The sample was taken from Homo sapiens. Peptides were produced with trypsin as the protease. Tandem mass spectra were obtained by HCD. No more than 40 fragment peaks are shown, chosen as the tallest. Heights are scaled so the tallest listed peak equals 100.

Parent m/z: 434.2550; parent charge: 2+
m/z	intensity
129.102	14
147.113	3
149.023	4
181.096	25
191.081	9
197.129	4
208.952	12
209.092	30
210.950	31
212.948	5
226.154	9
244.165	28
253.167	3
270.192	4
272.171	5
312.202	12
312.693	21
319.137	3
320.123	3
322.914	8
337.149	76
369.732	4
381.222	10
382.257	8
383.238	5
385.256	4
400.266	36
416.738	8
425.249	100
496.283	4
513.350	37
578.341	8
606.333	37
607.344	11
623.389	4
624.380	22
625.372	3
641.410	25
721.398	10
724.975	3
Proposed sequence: EPQLRPK - confident
Calculated monoisotopic mass: 866.4974 Da; Precursor error: -2.2 ppm; Explained intensity: 72%; Bond coverage: 6 of 6; Taxon: Homo sapiens; Residues the ladder does not order: none
Fragment ions: y1-H2O (129.102) | y1 (147.113) | b2-H2O (209.092) | y2-H2O (226.154) | y2 (244.165) | LR internal (270.192) | y5-NH3^2 (312.693) | b3-H2O (337.149) | y6^2 (369.732) | y3-H2O (382.257) | y3-NH3 (383.238) | y3 (400.266) | prec-H2O^2 (425.249) | y4 (513.350) | b5-H2O (606.333) | y5-NH3 (624.380) | y5 (641.410) | b6 (721.398)